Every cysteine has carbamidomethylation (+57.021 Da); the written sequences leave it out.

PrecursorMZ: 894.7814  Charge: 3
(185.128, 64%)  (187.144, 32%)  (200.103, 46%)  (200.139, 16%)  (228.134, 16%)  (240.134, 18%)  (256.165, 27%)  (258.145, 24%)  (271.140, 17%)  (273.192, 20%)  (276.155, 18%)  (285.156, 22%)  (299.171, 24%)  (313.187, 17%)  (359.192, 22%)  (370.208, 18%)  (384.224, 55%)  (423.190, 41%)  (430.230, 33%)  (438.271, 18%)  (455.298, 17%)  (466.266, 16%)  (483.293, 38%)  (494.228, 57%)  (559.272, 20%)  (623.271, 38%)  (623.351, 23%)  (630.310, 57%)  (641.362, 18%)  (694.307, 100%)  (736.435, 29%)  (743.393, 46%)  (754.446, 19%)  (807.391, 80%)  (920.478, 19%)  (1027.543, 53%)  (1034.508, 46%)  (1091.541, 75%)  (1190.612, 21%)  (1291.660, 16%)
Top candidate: AIAQVGTISANSDYTVGNLIAEAM[+15.9949]EK 99%
Chemical formula: C114H188N30O42S
Protein's organism: Aliivibrio salmonicida
Neutral mass: 2681.322 Da
Order not shown by the fragments: A1-I2, G6-T7, S9-Y14, G17-N18, E25-K26
Ion assignments:
(185.128, 64%) [b2]  (187.144, 32%) [?]  (200.103, 46%) [int. AQ]  (200.139, 16%) [int. QV-CO]  (228.134, 16%) [int. QV]  (240.134, 18%) [?]  (256.165, 27%) [b3]  (258.145, 24%) [y2-H2O]  (271.140, 17%) [int. VGN]  (273.192, 20%) [?]  (276.155, 18%) [y2]  (285.156, 22%) [int. QVG]  (299.171, 24%) [int. AQV]  (313.187, 17%) [int. IAQ]  (359.192, 22%) [y3-CH4SO]  (370.208, 18%) [?]  (384.224, 55%) [b4]  (423.190, 41%) [y3]  (430.230, 33%) [y4-CH4SO]  (438.271, 18%) [?]  (455.298, 17%) [a5]  (466.266, 16%) [b5-NH3]  (483.293, 38%) [b5]  (494.228, 57%) [y4]  (559.272, 20%) [y5-CH4SO]  (623.271, 38%) [y5]  (623.351, 23%) [b7-H2O]  (630.310, 57%) [y6-CH4SO]  (641.362, 18%) [b7]  (694.307, 100%) [y6]  (736.435, 29%) [b8-H2O]  (743.393, 46%) [y7-CH4SO]  (754.446, 19%) [b8]  (807.391, 80%) [y7]  (920.478, 19%) [y8]  (1027.543, 53%) [y10-CH4SO]  (1034.508, 46%) [?]  (1091.541, 75%) [y10]  (1190.612, 21%) [y11]  (1291.660, 16%) [y12]

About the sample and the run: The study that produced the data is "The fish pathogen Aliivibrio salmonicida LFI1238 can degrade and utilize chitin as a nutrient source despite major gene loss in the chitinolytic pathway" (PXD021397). This sample is of Aliivibrio salmonicida LFI1238 origin. Conditions of this sample: strain: LFI1238; medium: minimal medium with 1% beta-chitin as sole carbon source; time: mid-exponential phase. Digestion enzyme: trypsin. Setup: Q Exactive, HCD.